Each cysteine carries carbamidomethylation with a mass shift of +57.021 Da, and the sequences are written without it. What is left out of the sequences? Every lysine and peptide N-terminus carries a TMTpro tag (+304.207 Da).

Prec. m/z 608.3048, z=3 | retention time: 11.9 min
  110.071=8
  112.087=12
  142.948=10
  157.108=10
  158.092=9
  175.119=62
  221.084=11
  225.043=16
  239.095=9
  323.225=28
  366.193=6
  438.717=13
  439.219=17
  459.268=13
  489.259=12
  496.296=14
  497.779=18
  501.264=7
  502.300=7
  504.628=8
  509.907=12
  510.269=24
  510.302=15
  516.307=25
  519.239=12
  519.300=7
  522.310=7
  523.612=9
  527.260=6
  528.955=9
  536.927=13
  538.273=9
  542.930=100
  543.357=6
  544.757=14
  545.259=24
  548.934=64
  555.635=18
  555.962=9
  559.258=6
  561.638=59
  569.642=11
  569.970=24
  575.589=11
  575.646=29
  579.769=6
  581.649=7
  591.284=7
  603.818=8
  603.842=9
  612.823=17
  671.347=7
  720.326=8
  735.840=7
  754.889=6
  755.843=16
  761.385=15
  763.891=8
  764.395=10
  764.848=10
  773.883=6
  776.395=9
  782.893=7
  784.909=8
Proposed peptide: RVHNNS(ph)PDTSRR
Probability: 90%
Theoretical neutral mass: 1821.8920 Da
Explained intensity: 18%
Cleavages seen: 3 of 11
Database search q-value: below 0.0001
Species: Homo sapiens
Precursor neutral mass: 1821.893 Da
Annotated peaks:
imm H: 110.071
imm R-NH3: 112.087
y1-H2O: 157.108
y1-NH3: 158.092
y1: 175.119
y6^2+: 366.193
b6-H3PO4^2+: 497.779
y4: 519.300
b2-NH3: 543.357
prec-H3PO4^3+: 575.646
b8-H3PO4^2+: 603.818

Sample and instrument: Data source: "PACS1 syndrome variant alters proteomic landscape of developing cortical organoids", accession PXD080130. The sample is from Homo sapiens. Experimental condition: material: cortical organoids. Proteins were digested with trypsin. The fragmentation method was HCD, and the measurements were made on Orbitrap Fusion Lumos.